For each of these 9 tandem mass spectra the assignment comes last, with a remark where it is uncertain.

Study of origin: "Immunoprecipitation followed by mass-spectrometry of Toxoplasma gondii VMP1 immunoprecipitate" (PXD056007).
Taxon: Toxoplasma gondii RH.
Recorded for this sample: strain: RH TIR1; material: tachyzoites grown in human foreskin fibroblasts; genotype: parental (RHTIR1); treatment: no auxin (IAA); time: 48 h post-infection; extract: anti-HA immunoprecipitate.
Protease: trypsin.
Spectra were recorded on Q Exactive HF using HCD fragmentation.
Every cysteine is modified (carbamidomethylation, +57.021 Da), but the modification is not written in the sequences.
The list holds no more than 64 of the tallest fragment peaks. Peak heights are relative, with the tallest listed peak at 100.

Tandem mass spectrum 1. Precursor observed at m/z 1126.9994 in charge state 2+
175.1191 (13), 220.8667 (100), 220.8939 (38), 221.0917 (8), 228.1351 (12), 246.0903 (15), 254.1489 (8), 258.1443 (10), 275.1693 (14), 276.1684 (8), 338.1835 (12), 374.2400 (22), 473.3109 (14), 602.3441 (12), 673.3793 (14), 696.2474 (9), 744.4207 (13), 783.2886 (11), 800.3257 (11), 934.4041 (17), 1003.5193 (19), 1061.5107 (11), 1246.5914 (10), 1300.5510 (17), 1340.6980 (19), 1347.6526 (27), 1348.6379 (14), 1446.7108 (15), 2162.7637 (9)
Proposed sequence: MGGASDCQVTNEMQAAEVVQK 99%
Elemental formula: C89H149N27O35S3
Precursor mass error: -1.3 ppm
What each peak is: 246.0903 -> b3 | 258.1443 -> y2-NH3 | 275.1693 -> y2 | 374.2400 -> y3 | 473.3109 -> y4 | 602.3441 -> y5 | 673.3793 -> y6 | 744.4207 -> y7 | 1003.5193 -> y9 | 1246.5914 -> y11 | 1347.6526 -> y12 | 1446.7108 -> y13

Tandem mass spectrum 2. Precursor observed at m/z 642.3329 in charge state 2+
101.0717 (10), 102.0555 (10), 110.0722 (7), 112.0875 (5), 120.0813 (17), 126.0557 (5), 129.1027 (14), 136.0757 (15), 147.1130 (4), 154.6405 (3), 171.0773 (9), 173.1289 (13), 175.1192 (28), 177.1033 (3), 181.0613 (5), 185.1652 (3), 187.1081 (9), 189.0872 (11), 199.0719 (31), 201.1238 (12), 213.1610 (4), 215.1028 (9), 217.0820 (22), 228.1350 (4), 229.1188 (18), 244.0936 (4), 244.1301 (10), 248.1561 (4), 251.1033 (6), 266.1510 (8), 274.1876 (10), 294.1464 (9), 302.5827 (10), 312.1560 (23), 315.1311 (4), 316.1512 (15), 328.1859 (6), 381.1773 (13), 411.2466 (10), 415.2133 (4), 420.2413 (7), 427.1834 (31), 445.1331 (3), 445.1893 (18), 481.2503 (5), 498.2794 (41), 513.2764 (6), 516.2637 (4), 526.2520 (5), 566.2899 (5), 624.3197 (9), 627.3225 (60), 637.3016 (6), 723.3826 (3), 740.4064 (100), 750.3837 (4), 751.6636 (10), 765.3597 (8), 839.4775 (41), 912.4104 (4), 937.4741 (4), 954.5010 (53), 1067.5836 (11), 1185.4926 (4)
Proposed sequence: ESLDVLESHVR 99%
Elemental formula: C54H90N16O20
Precursor mass error: -0.4 ppm
What each peak is: 102.0555 -> a1 | 110.0722 -> H immonium | 112.0875 -> R-NH3 immonium | 173.1289 -> int(SL-CO) | 175.1192 -> y1 | 185.1652 -> int(VL-CO) | 187.1081 -> int(DV-CO) | 189.0872 -> a2 | 199.0719 -> b2-H2O | 201.1238 -> int(SL) | 213.1610 -> int(VL) | 215.1028 -> int(DV) | 217.0820 -> b2 | 229.1188 -> int(LD) | 274.1876 -> y2 | 312.1560 -> b3-H2O | 316.1512 -> int(SLD) | 328.1859 -> int(LDV) | 411.2466 -> y3 | 420.2413 -> y7 2+ | 427.1834 -> b4-H2O | 445.1893 -> b4 | 481.2503 -> y4-NH3 | 498.2794 -> y4 | 526.2520 -> b5-H2O | 627.3225 -> y5 | 723.3826 -> y6-NH3 | 740.4064 -> y6 | 839.4775 -> y7 | 937.4741 -> y8-NH3 | 954.5010 -> y8 | 1067.5836 -> y9

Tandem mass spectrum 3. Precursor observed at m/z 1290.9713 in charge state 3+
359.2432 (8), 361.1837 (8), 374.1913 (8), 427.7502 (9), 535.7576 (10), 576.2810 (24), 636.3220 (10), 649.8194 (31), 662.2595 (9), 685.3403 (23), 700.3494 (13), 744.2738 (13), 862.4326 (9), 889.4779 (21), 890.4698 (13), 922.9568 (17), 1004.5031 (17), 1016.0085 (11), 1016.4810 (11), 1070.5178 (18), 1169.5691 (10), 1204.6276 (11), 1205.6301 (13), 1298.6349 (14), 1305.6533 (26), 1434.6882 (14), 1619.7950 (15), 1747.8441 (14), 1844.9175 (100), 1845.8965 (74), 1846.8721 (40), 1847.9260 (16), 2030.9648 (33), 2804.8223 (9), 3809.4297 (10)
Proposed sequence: EEALKEPAAMVEAVTATVWPQNAETTVDSLLSQGER 90%
Elemental formula: C166H268N44O60S
Precursor mass error: -1.9 ppm
What each peak is: 361.1837 -> y3 | 535.7576 -> b10 2+ | 576.2810 -> y5 | 649.8194 -> b12 2+ | 685.3403 -> b13 2+ | 700.3494 -> b6 | 862.4326 -> b17-H2O 2+ | 889.4779 -> y8 | 922.9568 -> y17 2+ | 1004.5031 -> y9 | 1016.0085 -> y18 2+ | 1070.5178 -> b10 | 1169.5691 -> b11 | 1204.6276 -> y11 | 1205.6301 -> y11 13C | 1298.6349 -> b12 | 1305.6533 -> y12 | 1434.6882 -> y13 | 1619.7950 -> y15 | 1747.8441 -> y16 | 1844.9175 -> y17 | 2030.9648 -> y18

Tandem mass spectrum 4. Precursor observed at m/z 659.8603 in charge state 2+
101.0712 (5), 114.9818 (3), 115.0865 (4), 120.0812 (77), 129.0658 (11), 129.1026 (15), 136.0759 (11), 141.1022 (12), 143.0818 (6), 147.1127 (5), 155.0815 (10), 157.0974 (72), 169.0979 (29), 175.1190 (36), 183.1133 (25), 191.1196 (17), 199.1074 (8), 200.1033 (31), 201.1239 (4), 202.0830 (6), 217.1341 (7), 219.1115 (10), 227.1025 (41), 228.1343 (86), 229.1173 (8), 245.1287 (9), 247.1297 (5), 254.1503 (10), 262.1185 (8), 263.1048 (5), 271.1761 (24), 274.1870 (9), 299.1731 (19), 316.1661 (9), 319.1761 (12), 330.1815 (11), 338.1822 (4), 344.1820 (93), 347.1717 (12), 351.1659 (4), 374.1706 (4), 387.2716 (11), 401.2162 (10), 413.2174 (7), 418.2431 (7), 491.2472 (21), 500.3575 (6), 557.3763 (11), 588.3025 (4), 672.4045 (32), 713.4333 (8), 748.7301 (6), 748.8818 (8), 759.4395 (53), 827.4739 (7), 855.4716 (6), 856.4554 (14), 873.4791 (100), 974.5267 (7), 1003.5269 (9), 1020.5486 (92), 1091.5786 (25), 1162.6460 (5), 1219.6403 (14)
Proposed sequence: no reliable match

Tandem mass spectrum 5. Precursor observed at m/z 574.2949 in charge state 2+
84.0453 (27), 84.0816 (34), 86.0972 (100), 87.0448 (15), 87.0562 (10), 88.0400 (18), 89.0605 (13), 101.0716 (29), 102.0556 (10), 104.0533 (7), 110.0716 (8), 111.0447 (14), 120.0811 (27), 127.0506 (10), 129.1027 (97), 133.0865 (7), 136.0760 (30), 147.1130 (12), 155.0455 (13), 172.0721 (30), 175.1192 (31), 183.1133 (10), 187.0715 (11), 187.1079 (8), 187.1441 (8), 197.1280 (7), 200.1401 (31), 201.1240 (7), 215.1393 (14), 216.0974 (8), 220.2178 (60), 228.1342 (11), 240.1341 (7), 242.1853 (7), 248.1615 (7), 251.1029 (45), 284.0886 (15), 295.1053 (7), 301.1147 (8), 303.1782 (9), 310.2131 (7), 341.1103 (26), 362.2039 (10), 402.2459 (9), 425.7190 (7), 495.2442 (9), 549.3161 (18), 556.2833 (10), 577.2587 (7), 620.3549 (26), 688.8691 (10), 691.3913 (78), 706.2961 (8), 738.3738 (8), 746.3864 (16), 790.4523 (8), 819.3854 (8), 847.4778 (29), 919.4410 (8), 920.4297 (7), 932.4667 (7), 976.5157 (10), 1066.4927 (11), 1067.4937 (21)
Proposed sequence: unassigned

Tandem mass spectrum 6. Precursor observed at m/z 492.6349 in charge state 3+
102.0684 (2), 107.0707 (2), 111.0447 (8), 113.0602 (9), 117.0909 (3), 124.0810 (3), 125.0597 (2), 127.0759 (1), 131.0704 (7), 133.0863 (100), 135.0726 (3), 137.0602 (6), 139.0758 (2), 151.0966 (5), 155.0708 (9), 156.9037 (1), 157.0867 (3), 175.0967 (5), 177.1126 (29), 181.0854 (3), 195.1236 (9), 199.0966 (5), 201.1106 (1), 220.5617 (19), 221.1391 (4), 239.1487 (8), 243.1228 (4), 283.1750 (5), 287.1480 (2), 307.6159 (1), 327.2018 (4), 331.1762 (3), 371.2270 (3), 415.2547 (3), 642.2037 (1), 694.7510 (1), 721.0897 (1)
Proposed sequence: unassigned

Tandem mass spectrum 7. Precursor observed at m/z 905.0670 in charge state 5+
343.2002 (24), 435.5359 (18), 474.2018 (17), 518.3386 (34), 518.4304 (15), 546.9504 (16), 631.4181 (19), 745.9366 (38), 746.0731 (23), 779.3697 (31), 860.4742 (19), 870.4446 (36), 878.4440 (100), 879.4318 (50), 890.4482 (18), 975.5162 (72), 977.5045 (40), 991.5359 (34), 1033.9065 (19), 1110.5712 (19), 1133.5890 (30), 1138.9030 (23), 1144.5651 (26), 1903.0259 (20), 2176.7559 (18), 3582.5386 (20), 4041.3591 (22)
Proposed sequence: no confident match

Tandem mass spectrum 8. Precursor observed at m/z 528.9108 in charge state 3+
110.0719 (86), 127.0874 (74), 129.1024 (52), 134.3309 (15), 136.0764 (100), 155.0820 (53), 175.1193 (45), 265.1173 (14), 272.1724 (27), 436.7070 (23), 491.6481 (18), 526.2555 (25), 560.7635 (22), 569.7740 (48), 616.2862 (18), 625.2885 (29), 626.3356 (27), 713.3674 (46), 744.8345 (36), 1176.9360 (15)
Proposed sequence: GPYESGSGHSSGLGHR 90%
Elemental formula: C65H97N23O24
Precursor mass error: +1.8 ppm
What each peak is: 110.0719 -> H immonium | 127.0874 -> a2 | 136.0764 -> Y immonium | 155.0820 -> b2 | 175.1193 -> y1 | 526.2555 -> y11 2+ | 560.7635 -> y12-H2O 2+ | 569.7740 -> y12 2+ | 625.2885 -> y13-H2O 2+ | 626.3356 -> y6 | 713.3674 -> y7

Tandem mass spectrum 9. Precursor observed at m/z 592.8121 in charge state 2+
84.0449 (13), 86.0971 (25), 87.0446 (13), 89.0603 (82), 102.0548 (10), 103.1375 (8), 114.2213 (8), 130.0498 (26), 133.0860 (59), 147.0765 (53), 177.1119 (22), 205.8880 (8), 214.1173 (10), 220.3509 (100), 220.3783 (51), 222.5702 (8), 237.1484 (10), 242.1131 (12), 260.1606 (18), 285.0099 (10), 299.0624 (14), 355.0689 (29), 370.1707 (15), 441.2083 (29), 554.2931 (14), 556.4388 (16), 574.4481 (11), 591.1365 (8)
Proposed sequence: not identified